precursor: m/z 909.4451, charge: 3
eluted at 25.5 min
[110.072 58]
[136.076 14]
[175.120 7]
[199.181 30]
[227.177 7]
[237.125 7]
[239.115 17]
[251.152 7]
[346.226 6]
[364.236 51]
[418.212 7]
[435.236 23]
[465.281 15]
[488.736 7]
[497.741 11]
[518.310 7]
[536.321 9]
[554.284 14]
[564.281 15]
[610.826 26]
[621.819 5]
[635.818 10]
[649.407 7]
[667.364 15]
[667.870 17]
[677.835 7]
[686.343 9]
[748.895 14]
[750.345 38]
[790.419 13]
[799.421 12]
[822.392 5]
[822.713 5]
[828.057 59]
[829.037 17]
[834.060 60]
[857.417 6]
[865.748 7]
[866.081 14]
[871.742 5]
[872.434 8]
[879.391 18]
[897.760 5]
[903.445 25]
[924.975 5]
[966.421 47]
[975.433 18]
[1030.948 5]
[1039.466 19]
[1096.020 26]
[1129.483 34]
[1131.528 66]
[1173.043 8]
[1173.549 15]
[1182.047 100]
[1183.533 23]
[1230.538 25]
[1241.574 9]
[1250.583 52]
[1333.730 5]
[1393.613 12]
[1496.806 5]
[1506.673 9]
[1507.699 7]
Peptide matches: no peptide assigned

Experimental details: Sample: Desulfofundulus sp. TPOSR. Conditions of this sample: strain: TPOSR (DSM 110707); genome: GCF_011393055.1; material: cells; treatment: lactate (20 mM) as electron donor; time: mid-exponential phase. enzyme=trypsin. Instrument used: Orbitrap Exploris 480. Fragmentation used: HCD.